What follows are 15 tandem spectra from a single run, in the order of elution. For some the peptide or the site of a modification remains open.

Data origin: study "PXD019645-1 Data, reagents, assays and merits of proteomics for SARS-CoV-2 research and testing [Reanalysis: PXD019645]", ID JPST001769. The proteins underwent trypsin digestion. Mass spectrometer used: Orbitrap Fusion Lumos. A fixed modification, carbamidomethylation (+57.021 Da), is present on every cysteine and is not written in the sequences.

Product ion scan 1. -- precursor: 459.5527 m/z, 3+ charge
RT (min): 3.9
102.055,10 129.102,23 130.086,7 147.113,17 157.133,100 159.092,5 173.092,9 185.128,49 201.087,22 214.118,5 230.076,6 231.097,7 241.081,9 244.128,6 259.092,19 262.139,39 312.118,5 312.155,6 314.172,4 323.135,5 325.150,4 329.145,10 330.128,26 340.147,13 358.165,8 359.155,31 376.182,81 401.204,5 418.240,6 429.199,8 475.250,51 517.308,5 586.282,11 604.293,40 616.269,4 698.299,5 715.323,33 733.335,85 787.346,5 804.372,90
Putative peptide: KWDADEDVDRK
ID confidence: 0.90
Explained intensity: 9%
Bonds covered: 4 of 10
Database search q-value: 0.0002
Ions assigned:
* 147.113 = y1
* 418.240 = y3
* 517.308 = y4
* 616.269 = b5
* 129.102 = y1-H2O
* 130.086 = y1-NH3
* 102.055 = imm(E)
* 159.092 = imm(W)

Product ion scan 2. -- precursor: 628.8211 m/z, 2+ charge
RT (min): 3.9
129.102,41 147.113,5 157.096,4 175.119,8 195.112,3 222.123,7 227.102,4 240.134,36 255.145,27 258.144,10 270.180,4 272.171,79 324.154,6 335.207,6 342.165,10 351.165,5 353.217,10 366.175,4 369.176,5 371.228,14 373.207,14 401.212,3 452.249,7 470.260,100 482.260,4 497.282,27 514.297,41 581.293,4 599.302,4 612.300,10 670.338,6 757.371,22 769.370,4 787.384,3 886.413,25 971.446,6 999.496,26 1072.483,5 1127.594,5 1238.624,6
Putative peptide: EKLESAEPPEK
ID confidence: 0.99
Explained intensity: 58%
Bonds covered: 9 of 10
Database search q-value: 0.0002
Ions assigned:
* 147.113 = y1
* 373.207 = y3
* 470.260 = y4
* 599.302 = y5
* 670.338 = y6
* 757.371 = y7
* 886.413 = y8
* 999.496 = y9
* 1127.594 = y10
* 258.144 = b2
* 371.228 = b3
* 787.384 = b7
* 129.102 = y1-H2O
* 452.249 = y4-H2O
* 581.293 = y5-H2O
* 240.134 = b2-H2O
* 353.217 = b3-H2O
* 482.260 = b4-H2O
* 769.370 = b7-H2O
* 195.112 = internal PP
* 227.102 = internal EP
* 324.154 = internal EPP

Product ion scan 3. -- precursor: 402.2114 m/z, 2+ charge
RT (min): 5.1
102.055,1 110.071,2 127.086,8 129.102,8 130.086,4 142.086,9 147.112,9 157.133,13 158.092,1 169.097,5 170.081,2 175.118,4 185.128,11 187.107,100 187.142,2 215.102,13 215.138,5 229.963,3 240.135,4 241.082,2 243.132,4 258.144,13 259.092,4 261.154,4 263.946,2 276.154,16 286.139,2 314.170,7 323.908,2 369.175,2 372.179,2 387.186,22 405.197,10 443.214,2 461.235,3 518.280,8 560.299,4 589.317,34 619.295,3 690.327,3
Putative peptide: DVAIEEK
ID confidence: 0.98
Explained intensity: 81%
Bonds covered: 5 of 6
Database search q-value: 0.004
Ions assigned:
* 147.112 = y1
* 276.154 = y2
* 405.197 = y3
* 518.280 = y4
* 589.317 = y5
* 215.102 = b2
* 286.139 = b3
* 129.102 = y1-H2O
* 130.086 = y1-NH3
* 387.186 = y3-H2O
* 187.107 = a2
* 258.144 = a3
* 157.133 = internal AI-CO
* 185.128 = internal AI
* 215.138 = internal IE-CO
* 241.082 = internal EE-H2O
* 243.132 = internal IE
* 259.092 = internal EE
* 314.170 = internal AIE
* 443.214 = internal AIEE
* 102.055 = imm(E)

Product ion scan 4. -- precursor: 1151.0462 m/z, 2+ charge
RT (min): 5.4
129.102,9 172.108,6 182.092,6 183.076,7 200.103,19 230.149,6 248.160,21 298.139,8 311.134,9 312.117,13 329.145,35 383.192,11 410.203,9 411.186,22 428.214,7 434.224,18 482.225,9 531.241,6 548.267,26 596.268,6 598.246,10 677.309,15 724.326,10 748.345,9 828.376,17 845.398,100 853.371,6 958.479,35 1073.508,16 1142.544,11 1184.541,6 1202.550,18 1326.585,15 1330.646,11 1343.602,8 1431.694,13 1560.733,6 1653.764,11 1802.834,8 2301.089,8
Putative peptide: QAEVANQETKEDLPAENGETK
ID confidence: 0.99
Explained intensity: 94%
Bonds covered: 16 of 20
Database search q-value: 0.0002
Ions assigned:
* 248.160 = y2
* 434.224 = y4
* 548.267 = y5
* 677.309 = y6
* 748.345 = y7
* 845.398 = y8
* 958.479 = y9
* 1073.508 = y10
* 1202.550 = y11
* 1330.646 = y12
* 1431.694 = y13
* 1560.733 = y14
* 1802.834 = y16
* 200.103 = b2
* 329.145 = b3
* 428.214 = b4
* 1343.602 = b12
* 129.102 = y1-H2O
* 230.149 = y2-H2O
* 531.241 = y5-NH3
* 828.376 = y8-NH3
* 1184.541 = y11-H2O
* 182.092 = b2-H2O
* 183.076 = b2-NH3
* 311.134 = b3-H2O
* 312.117 = b3-NH3
* 410.203 = b4-H2O
* 411.186 = b4-NH3
* 482.225 = b5-NH3
* 596.268 = b6-NH3
* 724.326 = b7-NH3
* 853.371 = b8-NH3
* 1326.585 = b12-NH3
* 172.108 = a2
* 2301.089 = prec
* 298.139 = internal PAE
* 598.246 = internal PAENGE

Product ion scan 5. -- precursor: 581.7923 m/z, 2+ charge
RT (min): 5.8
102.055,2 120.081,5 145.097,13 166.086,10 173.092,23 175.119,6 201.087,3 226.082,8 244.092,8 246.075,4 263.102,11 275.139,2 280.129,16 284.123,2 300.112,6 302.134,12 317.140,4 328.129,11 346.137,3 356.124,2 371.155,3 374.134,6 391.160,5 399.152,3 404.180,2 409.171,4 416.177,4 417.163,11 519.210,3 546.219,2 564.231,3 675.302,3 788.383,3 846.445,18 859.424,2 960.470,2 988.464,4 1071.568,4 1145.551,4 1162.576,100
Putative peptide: CRPFNLAER
ID confidence: 0.90
Explained intensity: 46%
Bonds covered: 5 of 8
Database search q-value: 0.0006
Ions assigned:
* 175.119 = y1
* 846.445 = y7
* 317.140 = b2
* 675.302 = b5
* 788.383 = b6
* 859.424 = b7
* 988.464 = b8
* 300.112 = b2-NH3
* 960.470 = a8
* 1162.576 = prec
* 102.055 = imm(E)
* 120.081 = imm(F)

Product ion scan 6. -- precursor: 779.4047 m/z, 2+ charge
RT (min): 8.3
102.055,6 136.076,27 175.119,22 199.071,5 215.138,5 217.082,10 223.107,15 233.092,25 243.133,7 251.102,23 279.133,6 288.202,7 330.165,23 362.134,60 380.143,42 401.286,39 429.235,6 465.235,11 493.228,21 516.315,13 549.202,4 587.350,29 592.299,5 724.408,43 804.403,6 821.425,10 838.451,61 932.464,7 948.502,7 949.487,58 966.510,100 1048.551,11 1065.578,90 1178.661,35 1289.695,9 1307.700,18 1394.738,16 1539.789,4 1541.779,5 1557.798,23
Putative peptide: YSELVQNHADLLR
ID confidence: 0.99
Explained intensity: 96%
Bonds covered: 12 of 12
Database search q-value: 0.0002
Ions assigned:
* 175.119 = y1
* 288.202 = y2
* 401.286 = y3
* 516.315 = y4
* 587.350 = y5
* 724.408 = y6
* 838.451 = y7
* 966.510 = y8
* 1065.578 = y9
* 1178.661 = y10
* 1307.700 = y11
* 1394.738 = y12
* 251.102 = b2
* 380.143 = b3
* 493.228 = b4
* 592.299 = b5
* 821.425 = y7-NH3
* 948.502 = y8-H2O
* 949.487 = y8-NH3
* 1048.551 = y9-NH3
* 1289.695 = y11-H2O
* 233.092 = b2-H2O
* 362.134 = b3-H2O
* 223.107 = a2
* 465.235 = a4
* 1557.798 = prec
* 199.071 = internal SE-H2O
* 215.138 = internal EL-CO
* 217.082 = internal SE
* 243.133 = internal EL
* 330.165 = internal SEL
* 429.235 = internal SELV
* 102.055 = imm(E)
* 136.076 = imm(Y)

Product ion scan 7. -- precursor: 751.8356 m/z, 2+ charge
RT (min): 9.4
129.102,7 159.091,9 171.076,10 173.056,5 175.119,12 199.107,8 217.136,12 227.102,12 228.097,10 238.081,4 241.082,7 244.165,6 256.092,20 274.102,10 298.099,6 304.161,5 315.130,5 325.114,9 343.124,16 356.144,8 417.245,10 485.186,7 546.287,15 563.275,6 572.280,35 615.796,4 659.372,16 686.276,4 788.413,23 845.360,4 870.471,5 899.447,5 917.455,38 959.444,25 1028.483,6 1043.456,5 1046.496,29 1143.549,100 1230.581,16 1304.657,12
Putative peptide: EEEGVPDEEGWVK
ID confidence: 0.60
Ions assigned:
* 959.444 = y8
* 129.102 = y1-H2O
* 845.360 = y7-NH3
* 241.082 = b2-H2O
* 159.091 = imm(W)
Probably mixed in: DGTSPEEEIEIER/2 at m/z 752.34, with b2 173.056, y1 175.119, b3 274.102, y2 304.161, y3 417.245, y4 546.287, y5 659.372, y6 788.413, y7 917.455, y8 1046.496, y9 1143.549, y10 1230.581

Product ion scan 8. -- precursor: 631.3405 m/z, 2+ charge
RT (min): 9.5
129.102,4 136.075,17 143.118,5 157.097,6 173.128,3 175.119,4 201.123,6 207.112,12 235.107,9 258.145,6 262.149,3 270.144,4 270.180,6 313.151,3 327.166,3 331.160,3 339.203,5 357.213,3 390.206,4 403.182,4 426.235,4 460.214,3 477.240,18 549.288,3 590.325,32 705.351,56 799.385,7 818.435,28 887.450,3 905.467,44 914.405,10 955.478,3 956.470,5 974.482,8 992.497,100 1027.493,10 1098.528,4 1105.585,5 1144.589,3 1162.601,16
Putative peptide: VGISSIDISQSR
ID confidence: 0.99
Explained intensity: 79%
Bonds covered: 11 of 11
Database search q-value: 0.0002
Ions assigned:
* 175.119 = y1
* 262.149 = y2
* 390.206 = y3
* 477.240 = y4
* 590.325 = y5
* 705.351 = y6
* 818.435 = y7
* 905.467 = y8
* 992.497 = y9
* 1105.585 = y10
* 1162.601 = y11
* 157.097 = b2
* 270.180 = b3
* 357.213 = b4
* 460.214 = y4-NH3
* 887.450 = y8-H2O
* 974.482 = y9-H2O
* 1144.589 = y11-H2O
* 339.203 = b4-H2O
* 426.235 = b5-H2O
* 129.102 = a2
* 173.128 = internal IS-CO
* 201.123 = internal IS
* 258.145 = internal GIS
* 403.182 = internal SSID

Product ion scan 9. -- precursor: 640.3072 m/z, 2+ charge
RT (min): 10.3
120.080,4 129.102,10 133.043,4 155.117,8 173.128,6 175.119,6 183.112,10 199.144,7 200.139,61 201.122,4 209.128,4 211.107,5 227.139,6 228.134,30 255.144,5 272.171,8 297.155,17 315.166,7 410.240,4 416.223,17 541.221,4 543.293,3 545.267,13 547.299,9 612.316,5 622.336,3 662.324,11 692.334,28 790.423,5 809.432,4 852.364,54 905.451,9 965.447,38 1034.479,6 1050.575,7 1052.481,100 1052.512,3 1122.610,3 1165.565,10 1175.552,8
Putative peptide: NLSLCFEGSPR
ID confidence: 0.99
Explained intensity: 80%
Bonds covered: 9 of 10
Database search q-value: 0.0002
Ions assigned:
* 175.119 = y1
* 272.171 = y2
* 416.223 = y4
* 545.267 = y5
* 692.334 = y6
* 852.364 = y7
* 965.447 = y8
* 1052.481 = y9
* 1165.565 = y10
* 228.134 = b2
* 315.166 = b3
* 255.144 = y2-NH3
* 1034.479 = y9-H2O
* 211.107 = b2-NH3
* 297.155 = b3-H2O
* 410.240 = b4-H2O
* 200.139 = a2
* 173.128 = internal LS-CO
* 183.112 = internal LS-H2O
* 201.122 = internal LS
* 120.080 = imm(F)
* 133.043 = imm(C(cam))

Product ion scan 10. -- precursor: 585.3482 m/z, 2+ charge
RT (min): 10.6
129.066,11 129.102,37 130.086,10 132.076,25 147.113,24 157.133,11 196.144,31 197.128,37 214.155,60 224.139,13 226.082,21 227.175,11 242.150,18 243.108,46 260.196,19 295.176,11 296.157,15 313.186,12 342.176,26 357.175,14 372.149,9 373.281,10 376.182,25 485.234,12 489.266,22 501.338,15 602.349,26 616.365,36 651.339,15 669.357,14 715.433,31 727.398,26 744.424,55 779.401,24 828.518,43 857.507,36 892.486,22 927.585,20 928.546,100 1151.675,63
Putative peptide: QIALQDQLLK
ID confidence: 0.99
Explained intensity: 59%
Bonds covered: 8 of 9
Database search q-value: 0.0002
Ions assigned:
* 147.113 = y1
* 260.196 = y2
* 373.281 = y3
* 501.338 = y4
* 616.365 = y5
* 744.424 = y6
* 857.507 = y7
* 928.546 = y8
* 242.150 = b2
* 313.186 = b3
* 669.357 = b6
* 129.102 = y1-H2O
* 130.086 = y1-NH3
* 727.398 = y6-NH3
* 224.139 = b2-H2O
* 295.176 = b3-H2O
* 296.157 = b3-NH3
* 651.339 = b6-H2O
* 779.401 = b7-H2O
* 892.486 = b8-H2O
* 214.155 = a2
* 227.175 = internal LL
* 357.175 = internal LQD
* 372.149 = internal QDQ
* 485.234 = internal LQDQ

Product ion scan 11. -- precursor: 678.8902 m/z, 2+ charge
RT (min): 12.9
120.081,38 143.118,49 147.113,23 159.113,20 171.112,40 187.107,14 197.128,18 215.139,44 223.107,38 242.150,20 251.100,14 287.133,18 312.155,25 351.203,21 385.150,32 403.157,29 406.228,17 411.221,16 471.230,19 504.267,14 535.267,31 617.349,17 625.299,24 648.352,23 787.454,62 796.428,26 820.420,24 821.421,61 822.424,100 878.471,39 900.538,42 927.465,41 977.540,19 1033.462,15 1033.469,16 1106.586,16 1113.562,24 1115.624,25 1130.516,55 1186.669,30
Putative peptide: AVASQLGLLDEIK
ID confidence: 0.99
Explained intensity: 28%
Bonds covered: 7 of 12
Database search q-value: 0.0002
Ions assigned:
* 147.113 = y1
* 504.267 = y4
* 617.349 = y5
* 787.454 = y7
* 900.538 = y8
* 1115.624 = y10
* 1186.669 = y11
* 171.112 = b2
* 242.150 = b3
* 143.118 = a2
* 287.133 = internal ASQ

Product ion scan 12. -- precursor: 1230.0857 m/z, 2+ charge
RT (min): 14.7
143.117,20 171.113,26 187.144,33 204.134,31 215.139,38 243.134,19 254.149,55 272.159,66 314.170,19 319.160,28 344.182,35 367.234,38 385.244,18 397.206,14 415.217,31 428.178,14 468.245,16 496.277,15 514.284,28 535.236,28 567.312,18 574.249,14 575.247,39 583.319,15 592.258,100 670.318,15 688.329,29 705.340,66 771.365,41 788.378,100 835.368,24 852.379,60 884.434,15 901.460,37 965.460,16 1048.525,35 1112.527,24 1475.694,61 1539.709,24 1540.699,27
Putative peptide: AVTLEASFTPDSQFIM[+15.9949]IGSEDGK
ID confidence: 0.99
Explained intensity: 87%
Bonds covered: 13 of 22
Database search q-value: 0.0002
Ions assigned:
* 204.134 = y2
* 319.160 = y3
* 535.236 = y5
* 592.258 = y6
* 705.340 = y7
* 852.379 = y8
* 965.460 = y9
* 1112.527 = y10
* 1539.709 = y14
* 171.113 = b2
* 272.159 = b3
* 385.244 = b4
* 514.284 = b5
* 574.249 = y6-H2O
* 788.378 = y8-CH4SO
* 901.460 = y9-CH4SO
* 1048.525 = y10-CH4SO
* 1475.694 = y14-CH4SO
* 254.149 = b3-H2O
* 367.234 = b4-H2O
* 496.277 = b5-H2O
* 567.312 = b6-H2O
* 143.117 = a2
* 187.144 = internal TL-CO
* 215.139 = internal TL
* 243.134 = internal LE
* 314.170 = internal LEA
* 344.182 = internal TLE
* 415.217 = internal TLEA
* 428.178 = internal PDSQ
* 575.247 = internal PDSQF
* 688.329 = internal PDSQFI

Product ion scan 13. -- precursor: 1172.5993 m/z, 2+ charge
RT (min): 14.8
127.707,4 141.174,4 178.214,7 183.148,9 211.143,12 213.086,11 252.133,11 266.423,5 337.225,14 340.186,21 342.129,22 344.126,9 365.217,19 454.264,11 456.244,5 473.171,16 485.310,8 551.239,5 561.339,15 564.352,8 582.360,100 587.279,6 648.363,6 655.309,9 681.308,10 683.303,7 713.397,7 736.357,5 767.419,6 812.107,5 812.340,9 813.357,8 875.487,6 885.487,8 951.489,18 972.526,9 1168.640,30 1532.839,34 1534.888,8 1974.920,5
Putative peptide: MPDEPLEPGPLPVSTAMPPGLAK
ID confidence: 0.90
Explained intensity: 76%
Bonds covered: 10 of 22
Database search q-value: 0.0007
Ions assigned:
* 485.310 = y5
* 582.360 = y6
* 713.397 = y7
* 885.487 = y9
* 972.526 = y10
* 1168.640 = y12
* 1532.839 = y16
* 344.126 = b3
* 473.171 = b4
* 683.303 = b6
* 812.340 = b7
* 767.419 = y8-NH3
* 655.309 = a6
* 183.148 = internal PL-CO
* 211.143 = internal PL
* 213.086 = internal PD
* 252.133 = internal PGP
* 340.186 = internal EPL
* 342.129 = internal PDE
* 365.217 = internal PGPL
* 456.244 = internal PVSTA
* 561.339 = internal PGPLPV
* 681.308 = internal PDEPLE

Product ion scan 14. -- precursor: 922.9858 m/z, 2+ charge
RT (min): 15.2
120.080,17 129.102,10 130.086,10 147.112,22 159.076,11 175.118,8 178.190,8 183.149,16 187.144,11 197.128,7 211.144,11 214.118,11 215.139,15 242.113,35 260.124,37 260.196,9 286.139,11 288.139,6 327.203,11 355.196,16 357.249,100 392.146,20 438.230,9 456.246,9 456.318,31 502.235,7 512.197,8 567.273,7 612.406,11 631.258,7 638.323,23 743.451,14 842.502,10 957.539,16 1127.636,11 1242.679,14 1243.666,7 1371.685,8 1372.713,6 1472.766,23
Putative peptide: TGTLTEDGLDVMGVVPLK
ID confidence: 0.99
Explained intensity: 73%
Bonds covered: 12 of 17
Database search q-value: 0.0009
Ions assigned:
* 147.112 = y1
* 260.196 = y2
* 357.249 = y3
* 456.318 = y4
* 612.406 = y6
* 743.451 = y7
* 957.539 = y9
* 1127.636 = y11
* 1242.679 = y12
* 1472.766 = y14
* 159.076 = b2
* 260.124 = b3
* 129.102 = y1-H2O
* 130.086 = y1-NH3
* 242.113 = b3-H2O
* 355.196 = b4-H2O
* 456.246 = b5-H2O
* 183.149 = internal PL-CO
* 187.144 = internal TL-CO
* 197.128 = internal VP
* 211.144 = internal PL
* 215.139 = internal TL
* 286.139 = internal DGL
* 288.139 = internal VMG

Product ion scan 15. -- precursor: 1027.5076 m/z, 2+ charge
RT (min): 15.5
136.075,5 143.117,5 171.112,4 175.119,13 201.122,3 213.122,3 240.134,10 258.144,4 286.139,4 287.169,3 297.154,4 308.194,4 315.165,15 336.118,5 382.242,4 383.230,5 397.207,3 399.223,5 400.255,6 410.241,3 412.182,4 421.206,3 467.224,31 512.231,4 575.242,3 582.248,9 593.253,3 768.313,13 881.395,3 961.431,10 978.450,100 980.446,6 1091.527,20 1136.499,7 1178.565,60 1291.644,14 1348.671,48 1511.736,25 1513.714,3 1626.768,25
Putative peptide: GSLGIDYGLSLPLGEDYER
ID confidence: 0.99
Explained intensity: 90%
Bonds covered: 14 of 18
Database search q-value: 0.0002
Ions assigned:
* 175.119 = y1
* 467.224 = y3
* 582.248 = y4
* 768.313 = y6
* 881.395 = y7
* 978.450 = y8
* 1091.527 = y9
* 1178.565 = y10
* 1291.644 = y11
* 1348.671 = y12
* 1511.736 = y13
* 1626.768 = y14
* 258.144 = b3
* 315.165 = b4
* 961.431 = y8-NH3
* 240.134 = b3-H2O
* 297.154 = b4-H2O
* 410.241 = b5-H2O
* 287.169 = a4
* 143.117 = internal LG-CO
* 171.112 = internal LG
* 201.122 = internal SL
* 286.139 = internal GID
* 336.118 = internal DYG
* 397.207 = internal PLGE
* 399.223 = internal LGID
* 421.206 = internal YGLS
* 512.231 = internal PLGED
* 136.075 = imm(Y)